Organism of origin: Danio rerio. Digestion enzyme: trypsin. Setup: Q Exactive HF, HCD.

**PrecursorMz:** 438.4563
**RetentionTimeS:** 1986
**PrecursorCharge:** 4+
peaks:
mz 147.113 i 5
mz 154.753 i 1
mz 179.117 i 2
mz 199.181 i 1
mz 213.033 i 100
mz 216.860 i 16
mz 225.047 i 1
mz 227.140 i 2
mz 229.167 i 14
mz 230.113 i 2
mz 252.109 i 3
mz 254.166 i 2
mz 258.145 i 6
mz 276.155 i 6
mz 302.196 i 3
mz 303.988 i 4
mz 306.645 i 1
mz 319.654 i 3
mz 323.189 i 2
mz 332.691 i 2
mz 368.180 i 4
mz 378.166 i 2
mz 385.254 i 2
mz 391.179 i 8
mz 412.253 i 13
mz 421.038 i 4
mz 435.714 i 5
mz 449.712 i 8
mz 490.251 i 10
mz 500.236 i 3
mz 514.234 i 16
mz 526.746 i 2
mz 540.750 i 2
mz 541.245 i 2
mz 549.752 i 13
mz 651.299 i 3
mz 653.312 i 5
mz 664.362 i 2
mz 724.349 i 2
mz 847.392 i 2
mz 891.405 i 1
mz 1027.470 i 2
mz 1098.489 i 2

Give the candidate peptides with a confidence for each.
HNTREPYEAYVDEK
Confidence: 99%

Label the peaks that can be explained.
y1+	147.113
b2+	252.109
y2-H2O+	258.145
y2+	276.155
b5++	319.654
b6++	368.180
internal YVD	378.166
y3+	391.179
b7++	449.712
y4+	490.251
b8++	514.234
b9-H2O++	540.750
b9++	549.752
y5+	653.312
y6+	724.349
b9+	1098.489